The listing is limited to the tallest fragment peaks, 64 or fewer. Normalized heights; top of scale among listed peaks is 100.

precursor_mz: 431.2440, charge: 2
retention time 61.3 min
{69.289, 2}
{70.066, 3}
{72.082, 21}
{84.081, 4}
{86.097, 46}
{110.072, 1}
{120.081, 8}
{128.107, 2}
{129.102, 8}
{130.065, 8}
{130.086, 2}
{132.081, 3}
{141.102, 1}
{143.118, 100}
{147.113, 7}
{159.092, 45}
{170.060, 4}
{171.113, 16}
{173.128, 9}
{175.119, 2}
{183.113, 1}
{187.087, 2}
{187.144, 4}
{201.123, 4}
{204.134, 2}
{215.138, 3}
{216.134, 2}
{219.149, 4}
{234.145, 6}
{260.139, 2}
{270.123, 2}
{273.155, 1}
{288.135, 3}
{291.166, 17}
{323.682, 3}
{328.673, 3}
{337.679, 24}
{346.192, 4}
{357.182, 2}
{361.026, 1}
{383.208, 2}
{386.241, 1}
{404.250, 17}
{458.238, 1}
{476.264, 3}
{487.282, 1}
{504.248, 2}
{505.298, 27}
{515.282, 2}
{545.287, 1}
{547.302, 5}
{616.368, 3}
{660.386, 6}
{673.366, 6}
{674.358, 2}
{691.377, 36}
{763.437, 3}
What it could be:
1) GLWTLGSK 99%
Modified residues: none | Formula: C40H64N10O11 | Monoisotopic mass: 860.4756 Da | Matched intensity: 77% | Backbone bonds with an ion: 6 of 7 | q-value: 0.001 | Precursor neutral mass: 860.473 Da
Interpreted peaks:
m/z 84.081: imm. K-NH3
m/z 86.097: imm. L/I
m/z 129.102: y1-H2O
m/z 130.086: y1-NH3
m/z 143.118: a2
m/z 147.113: y1
m/z 159.092: imm. W
m/z 171.113: b2
m/z 187.144: int TL-CO
m/z 215.138: int TL
m/z 216.134: y2-H2O
m/z 234.145: y2
m/z 260.139: int WT-CO
m/z 270.123: int WT-H2O
m/z 273.155: y3-H2O
m/z 288.135: int WT
m/z 291.166: y3
m/z 337.679: y6-NH3²⁺
m/z 346.192: y6²⁺
m/z 386.241: y4-H2O
m/z 404.250: y4
m/z 458.238: b4
m/z 487.282: y5-H2O
m/z 505.298: y5
m/z 673.366: y6-H2O
m/z 691.377: y6

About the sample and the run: The analysed material came from Methylocystis hydrogenophila. The study tests whether the type IIa methanotroph Methylocystis sp. strain SC2 can use hydrogen together with methane to raise biomass and protein yield. Cultures were grown at different CH4/O2 ratios with or without added H2, and their proteomes were compared by label-free proteomics. Proteins were subjected to digestion with trypsin. MS/MS acquired on Q Exactive.